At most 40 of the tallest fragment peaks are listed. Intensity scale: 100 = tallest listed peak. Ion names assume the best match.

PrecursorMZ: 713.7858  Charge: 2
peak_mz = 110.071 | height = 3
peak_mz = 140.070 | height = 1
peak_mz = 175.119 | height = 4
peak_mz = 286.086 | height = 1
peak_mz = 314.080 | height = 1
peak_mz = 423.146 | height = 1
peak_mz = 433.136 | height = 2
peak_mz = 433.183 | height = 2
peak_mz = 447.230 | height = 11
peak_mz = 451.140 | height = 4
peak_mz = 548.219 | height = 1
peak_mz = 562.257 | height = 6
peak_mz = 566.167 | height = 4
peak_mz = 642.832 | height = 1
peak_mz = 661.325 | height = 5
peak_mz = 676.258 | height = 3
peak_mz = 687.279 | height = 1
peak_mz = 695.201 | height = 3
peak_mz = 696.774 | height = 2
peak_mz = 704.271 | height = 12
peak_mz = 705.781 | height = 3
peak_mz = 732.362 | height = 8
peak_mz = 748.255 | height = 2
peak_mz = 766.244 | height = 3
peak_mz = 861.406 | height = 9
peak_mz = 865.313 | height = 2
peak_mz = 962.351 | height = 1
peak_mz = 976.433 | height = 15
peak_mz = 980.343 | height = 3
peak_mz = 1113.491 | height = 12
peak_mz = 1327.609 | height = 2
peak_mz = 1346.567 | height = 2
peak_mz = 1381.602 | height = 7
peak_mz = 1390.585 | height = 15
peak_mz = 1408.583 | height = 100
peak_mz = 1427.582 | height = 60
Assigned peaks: 175.119: y1; 661.325: y5; 732.362: y6; 433.136: b4; 695.201: b6; 766.244: b7; 976.433: y8-H2O; 286.086: b3-H2O; 962.351: b9-CH4SO
Candidate: MGDEM(+15.99)DAM(+15.99)IPER (90%)
Elemental formula: C55H91N15O23S3
Monoisotopic mass: 1425.5574 Da
Taxon: Homo sapiens
Neutral mass: 1425.557 Da
Order not shown by the fragments: M1-E4, M5-D6, M8-E11

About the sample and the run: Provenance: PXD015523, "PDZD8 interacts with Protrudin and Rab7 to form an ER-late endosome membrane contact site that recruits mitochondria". The sample analysed here came from Homo sapiens. Proteolytic enzyme: trypsin. Analysis was carried out on Q Exactive Plus. Fragment m/z values are singly charged equivalents where a charge could be assigned, and as recorded otherwise.